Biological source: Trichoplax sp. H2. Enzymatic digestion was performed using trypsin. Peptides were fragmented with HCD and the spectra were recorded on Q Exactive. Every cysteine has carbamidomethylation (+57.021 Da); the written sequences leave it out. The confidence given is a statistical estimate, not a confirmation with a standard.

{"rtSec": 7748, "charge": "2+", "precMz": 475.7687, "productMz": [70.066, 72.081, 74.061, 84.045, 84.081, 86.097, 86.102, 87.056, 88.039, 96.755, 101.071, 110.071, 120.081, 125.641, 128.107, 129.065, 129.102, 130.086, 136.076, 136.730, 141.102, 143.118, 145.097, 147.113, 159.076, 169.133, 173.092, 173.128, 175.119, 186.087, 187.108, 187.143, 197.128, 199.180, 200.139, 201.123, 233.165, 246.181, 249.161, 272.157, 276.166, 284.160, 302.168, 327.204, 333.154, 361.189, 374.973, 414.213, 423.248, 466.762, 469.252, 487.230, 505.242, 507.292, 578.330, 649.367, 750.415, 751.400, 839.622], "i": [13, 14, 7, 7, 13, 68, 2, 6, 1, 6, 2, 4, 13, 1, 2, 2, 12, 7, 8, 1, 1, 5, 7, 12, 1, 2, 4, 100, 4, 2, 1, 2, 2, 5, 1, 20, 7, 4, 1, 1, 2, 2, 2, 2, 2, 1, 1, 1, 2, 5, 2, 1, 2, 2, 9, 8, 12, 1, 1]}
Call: SLTAANFVK
Estimated probability: 0.99
Precursor error: -0.5 ppm | Cleavages seen: 6 of 8 | Source protein: E1 ubiquitin-activating enzyme (TRIADDRAFT_25768, B3RWM5) | Residues: 486-494 | Residues the ladder does not order: S1-L2, N6-F7
Matched peaks:
a2+: 173.128
immonium L/I: 86.097
b2+: 201.123
immonium V: 72.081
immonium K-NH3: 84.081
immonium F: 120.081
y1-H2O+: 129.102
y7+: 750.415
y1+: 147.113
y5+: 578.330
y6+: 649.367
y1-NH3+: 130.086
immonium T: 74.061
TA-CO internal: 145.097
immonium N: 87.056
precursor-H2O++: 466.762
y2+: 246.181
TA internal: 173.092
b3-H2O+: 284.160
ANF internal: 333.154
AN internal: 186.087
b3+: 302.168
y4+: 507.292
y8-H2O++: 423.248
NFV internal: 361.189